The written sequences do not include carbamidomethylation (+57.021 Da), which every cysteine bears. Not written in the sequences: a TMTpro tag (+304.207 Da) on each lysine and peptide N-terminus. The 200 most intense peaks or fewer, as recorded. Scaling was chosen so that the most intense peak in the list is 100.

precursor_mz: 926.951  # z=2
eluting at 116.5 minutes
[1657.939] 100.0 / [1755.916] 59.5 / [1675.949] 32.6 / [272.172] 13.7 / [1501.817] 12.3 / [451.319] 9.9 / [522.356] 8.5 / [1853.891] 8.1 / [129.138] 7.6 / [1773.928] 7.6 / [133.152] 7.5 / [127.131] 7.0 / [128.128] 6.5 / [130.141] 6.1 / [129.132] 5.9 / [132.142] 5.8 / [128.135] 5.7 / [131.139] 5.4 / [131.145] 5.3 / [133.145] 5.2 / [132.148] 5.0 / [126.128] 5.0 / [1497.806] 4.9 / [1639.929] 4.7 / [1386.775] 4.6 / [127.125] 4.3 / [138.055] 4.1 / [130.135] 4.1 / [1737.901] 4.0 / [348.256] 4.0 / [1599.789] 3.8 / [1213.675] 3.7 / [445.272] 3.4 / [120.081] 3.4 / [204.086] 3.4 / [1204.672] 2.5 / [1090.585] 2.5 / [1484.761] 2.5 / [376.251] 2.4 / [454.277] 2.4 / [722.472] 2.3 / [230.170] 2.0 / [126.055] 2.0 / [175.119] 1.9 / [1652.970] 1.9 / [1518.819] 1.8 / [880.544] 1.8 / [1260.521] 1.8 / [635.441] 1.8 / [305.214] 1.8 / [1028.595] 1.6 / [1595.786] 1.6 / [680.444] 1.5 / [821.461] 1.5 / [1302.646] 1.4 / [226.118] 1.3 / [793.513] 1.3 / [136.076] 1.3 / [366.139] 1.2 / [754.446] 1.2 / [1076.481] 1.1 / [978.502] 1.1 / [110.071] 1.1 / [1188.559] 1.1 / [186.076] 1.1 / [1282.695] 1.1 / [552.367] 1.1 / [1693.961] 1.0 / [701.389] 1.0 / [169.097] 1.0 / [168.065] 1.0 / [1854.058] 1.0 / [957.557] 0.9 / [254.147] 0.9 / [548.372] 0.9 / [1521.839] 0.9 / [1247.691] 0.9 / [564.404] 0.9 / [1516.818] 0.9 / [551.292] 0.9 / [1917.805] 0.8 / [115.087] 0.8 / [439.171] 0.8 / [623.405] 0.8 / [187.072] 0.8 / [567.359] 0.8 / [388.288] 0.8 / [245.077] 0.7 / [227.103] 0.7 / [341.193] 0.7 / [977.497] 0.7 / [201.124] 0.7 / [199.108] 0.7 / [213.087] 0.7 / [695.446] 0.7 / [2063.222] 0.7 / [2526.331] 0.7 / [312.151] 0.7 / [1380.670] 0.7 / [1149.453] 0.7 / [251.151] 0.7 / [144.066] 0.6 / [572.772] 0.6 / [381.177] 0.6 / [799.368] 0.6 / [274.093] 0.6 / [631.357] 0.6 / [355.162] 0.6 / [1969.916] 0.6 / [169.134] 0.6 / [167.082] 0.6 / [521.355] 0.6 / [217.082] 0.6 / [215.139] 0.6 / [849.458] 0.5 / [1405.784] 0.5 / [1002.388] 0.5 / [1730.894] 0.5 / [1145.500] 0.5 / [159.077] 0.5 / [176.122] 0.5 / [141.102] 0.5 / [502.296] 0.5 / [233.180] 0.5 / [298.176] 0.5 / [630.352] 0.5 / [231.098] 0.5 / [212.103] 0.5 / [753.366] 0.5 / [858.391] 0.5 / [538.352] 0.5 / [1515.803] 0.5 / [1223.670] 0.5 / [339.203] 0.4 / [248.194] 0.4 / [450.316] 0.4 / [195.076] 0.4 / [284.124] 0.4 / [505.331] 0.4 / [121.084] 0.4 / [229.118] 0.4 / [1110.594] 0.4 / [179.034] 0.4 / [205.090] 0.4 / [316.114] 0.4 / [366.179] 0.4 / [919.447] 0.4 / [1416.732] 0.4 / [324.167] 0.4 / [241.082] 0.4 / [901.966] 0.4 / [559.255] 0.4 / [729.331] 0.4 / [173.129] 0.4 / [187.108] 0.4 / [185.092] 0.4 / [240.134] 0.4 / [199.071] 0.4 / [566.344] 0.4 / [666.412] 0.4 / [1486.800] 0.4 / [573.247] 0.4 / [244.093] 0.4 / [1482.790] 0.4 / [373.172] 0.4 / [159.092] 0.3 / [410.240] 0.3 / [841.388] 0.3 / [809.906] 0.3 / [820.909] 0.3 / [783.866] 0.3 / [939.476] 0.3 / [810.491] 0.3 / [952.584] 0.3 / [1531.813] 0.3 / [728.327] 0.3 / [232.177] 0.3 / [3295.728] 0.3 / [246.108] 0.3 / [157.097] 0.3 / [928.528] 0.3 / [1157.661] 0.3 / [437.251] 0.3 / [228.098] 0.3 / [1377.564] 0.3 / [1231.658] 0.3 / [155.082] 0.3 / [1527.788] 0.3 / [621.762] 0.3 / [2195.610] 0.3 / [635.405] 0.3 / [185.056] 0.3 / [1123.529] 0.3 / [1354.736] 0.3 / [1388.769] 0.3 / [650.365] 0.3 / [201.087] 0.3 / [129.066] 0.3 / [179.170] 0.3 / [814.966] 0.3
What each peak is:
175.119: y1+
272.172: y2+
439.171: y3+
376.251: b1+
728.327: b4+
799.368: b5+
1188.559: b8+
341.193: y3-H3PO4+
454.277: y4-H3PO4+
567.359: y5-H3PO4+
680.444: y6-H3PO4+
445.272: b2-H3PO4+
502.296: b3-H3PO4+
630.352: b4-H3PO4+
701.389: b5-H3PO4+
977.497: b7-H3PO4+
1090.585: b8-H3PO4+
348.256: a1+
120.081: immonium F
305.214: intact tag
126.128: reporter ion
127.125: reporter ion
127.131: reporter ion
128.128: reporter ion
128.135: reporter ion
129.132: reporter ion
129.138: reporter ion
130.135: reporter ion
130.141: reporter ion
131.139: reporter ion
131.145: reporter ion
132.142: reporter ion
132.148: reporter ion
133.145: reporter ion
133.152: reporter ion
121.084: immonium F isotope
176.122: y1+ isotope
Suggested sequence: AS(ph)GQAFELILS(ph)PR
Assignment confidence: probable
Close rivals: none
Theoretical neutral mass: 1851.8858 Da
Matched intensity: 26%
Precursor neutral mass: 1851.887 Da
Order taken from the database: S2-Q4, F6-L8

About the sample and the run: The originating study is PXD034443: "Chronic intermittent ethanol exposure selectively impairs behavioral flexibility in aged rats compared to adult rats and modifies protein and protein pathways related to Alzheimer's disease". Species of origin: Rattus norvegicus. Conditions of this sample: material: hippocampus; time: aged (70 weeks old at start); extract: phosphopeptide enrichment; tmt mix: ethanol gavage and water gavage rats; fraction: 11. The proteins had been digested by trypsin. Run on Q Exactive HF.